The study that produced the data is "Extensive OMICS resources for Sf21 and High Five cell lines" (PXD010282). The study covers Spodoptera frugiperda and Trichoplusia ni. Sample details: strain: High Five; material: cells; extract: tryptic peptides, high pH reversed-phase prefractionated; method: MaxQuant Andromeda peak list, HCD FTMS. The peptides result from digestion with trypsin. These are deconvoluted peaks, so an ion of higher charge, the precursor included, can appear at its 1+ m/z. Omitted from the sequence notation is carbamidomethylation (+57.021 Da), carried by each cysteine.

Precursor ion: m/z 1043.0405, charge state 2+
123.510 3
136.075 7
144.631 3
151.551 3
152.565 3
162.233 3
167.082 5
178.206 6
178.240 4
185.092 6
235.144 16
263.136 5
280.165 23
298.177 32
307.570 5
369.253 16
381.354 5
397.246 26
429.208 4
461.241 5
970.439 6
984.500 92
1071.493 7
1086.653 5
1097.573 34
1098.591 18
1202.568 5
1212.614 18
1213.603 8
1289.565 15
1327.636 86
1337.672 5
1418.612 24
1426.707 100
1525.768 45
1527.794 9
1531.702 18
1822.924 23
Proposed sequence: YVPSLVVDDLPCYILYR
Confidence: 90%
Modified residues: only the fixed ones | Precursor mass error: +0.6 ppm | Explained intensity: 75% | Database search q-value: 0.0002 | Source protein: Twinfilin (LOC113495027, A0A7E5VM58) | Precursor neutral mass: 2084.066 Da
Peak identities: 984.500 -> y7, 1097.573 -> y8, 1212.614 -> y9, 1327.636 -> y10, 1426.707 -> y11, 1525.768 -> y12, 1822.924 -> y15, 263.136 -> b2, 429.208 -> b4-H2O, 235.144 -> a2, 167.082 -> PS-H2O internal, 185.092 -> PS internal, 280.165 -> PSL-H2O internal, 298.177 -> PSL internal, 397.246 -> VPSL internal, 136.075 -> imm Y